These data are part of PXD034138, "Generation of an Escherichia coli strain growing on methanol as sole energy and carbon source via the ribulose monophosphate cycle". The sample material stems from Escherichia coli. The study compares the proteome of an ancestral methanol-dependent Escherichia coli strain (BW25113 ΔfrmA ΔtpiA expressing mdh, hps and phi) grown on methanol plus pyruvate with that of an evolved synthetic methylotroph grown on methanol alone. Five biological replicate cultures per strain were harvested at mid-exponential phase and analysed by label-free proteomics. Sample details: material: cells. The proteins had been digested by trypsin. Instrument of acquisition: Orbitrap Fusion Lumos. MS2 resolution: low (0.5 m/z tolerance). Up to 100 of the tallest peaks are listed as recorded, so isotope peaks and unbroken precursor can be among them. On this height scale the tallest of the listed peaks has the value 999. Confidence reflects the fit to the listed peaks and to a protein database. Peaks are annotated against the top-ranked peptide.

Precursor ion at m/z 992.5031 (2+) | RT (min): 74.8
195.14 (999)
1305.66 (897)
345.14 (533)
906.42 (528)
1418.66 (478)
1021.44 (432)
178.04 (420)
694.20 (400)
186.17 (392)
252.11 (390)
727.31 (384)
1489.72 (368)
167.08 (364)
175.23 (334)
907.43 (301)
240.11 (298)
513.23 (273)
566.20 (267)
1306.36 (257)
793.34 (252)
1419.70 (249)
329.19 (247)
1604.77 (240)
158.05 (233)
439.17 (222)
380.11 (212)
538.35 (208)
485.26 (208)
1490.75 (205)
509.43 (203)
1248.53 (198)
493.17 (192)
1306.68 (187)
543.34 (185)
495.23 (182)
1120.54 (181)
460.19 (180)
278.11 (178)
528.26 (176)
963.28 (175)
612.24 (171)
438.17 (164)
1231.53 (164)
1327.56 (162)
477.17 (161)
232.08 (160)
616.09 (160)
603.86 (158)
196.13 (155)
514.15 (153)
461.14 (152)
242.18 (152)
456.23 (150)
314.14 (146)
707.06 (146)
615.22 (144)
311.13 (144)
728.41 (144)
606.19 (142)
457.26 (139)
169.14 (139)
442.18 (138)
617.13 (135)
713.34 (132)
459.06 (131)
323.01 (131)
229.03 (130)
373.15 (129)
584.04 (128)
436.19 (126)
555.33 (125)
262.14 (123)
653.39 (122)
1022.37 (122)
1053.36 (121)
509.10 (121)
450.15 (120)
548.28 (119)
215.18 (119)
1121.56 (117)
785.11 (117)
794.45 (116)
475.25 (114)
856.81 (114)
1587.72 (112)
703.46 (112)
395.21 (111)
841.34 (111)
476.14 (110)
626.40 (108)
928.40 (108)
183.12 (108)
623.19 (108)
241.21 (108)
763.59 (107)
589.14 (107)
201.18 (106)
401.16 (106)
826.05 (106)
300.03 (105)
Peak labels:
mz,ion
158.05,y1-NH3
167.08,a2
175.23,y1
195.14,b2
232.08,y2
252.11,b3
380.11,b4
477.17,b5-H2O
495.23,b5
509.10,y4
548.28,b6-H2O
566.20,b6
606.19,y5-NH3
623.19,y5
653.39,y12++
694.20,y6
793.34,y7
794.45,y7 M+1
906.42,y8
907.43,y8 M+1
1021.44,y9
1022.37,y9 M+1
1120.54,y10
1121.56,y10 M+1
1231.53,y11-NH3
1248.53,y11
1305.66,y12
1418.66,y13
1419.70,y13 M+1
1489.72,y14
1490.75,y14 M+1
1587.72,y15-NH3
1604.77,y15
Interpretation: GHGKDALGQVDIVANYNGR [confident]
Modifications: none
Calculated mass: 1982.9922 Da
Matched intensity: 45%
Backbone bonds with an ion: 16 of 18
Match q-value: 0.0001
Source protein: 2-isopropylmalate synthase (leuA, Q8X9Z8)
Protein positions: 455-473
Taxon: Escherichia coli